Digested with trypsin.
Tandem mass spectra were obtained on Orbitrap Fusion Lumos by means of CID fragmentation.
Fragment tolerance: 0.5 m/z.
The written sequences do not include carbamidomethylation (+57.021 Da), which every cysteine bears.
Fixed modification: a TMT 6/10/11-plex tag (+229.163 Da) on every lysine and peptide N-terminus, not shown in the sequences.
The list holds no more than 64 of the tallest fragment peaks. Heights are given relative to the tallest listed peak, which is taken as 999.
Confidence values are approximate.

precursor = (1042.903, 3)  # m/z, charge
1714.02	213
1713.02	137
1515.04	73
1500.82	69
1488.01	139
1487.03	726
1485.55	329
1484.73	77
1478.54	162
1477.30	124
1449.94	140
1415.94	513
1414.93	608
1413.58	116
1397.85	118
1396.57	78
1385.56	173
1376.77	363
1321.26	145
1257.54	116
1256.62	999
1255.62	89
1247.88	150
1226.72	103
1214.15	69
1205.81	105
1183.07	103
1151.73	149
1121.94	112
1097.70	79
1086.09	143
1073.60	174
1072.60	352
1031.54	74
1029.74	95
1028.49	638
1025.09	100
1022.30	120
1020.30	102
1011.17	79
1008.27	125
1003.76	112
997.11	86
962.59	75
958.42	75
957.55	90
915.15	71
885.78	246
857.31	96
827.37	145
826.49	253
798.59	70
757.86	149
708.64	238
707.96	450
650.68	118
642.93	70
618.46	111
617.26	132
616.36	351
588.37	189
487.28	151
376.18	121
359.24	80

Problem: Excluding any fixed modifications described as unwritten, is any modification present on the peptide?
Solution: No, nothing to report.

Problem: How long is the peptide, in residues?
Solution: Its length is 23 residues.

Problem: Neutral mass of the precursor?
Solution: Applying (m/z − 1.00728) × 3 yields 3125.687 Da.

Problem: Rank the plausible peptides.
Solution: EQEPIMDNNISLVPFERPAVIEK (very strong, 99%)

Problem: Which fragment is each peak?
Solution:
mz,ion
376.18,y_1
487.28,b_2
588.37,a_3
616.36,b_3
617.26,b_3 isotope
618.46,y_3
707.96,y_10++
757.86,y_11++
826.49,b_5
827.37,b_5 isotope
857.31,b_13++ or y_13++
957.55,b_6
1028.49,y_16++
1072.60,b_7
1073.60,b_7 isotope
1086.09,y_17++
1121.94,b_17++
1205.81,b_19++
1256.62,y_20++
1396.57,b_10-NH3
1397.85,y_10-NH3
1414.93,y_10
1415.94,y_10 isotope
1500.82,b_11
1713.02,b_13
1714.02,y_13

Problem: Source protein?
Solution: Zinc finger protein Helios (IKZF2, Q9UKS7), residues 246 to 268.

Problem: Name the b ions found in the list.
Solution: b2, b3, b5, b6, b7, b11, b13, b17 and b19.

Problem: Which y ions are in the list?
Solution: y1, y3, y10, y11, y13, y16, y17 and y20.

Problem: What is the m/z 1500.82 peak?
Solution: The identity of the m/z 1500.82 peak is b_11: the first 11 residues (EQEPIMDNNIS), charge 1+.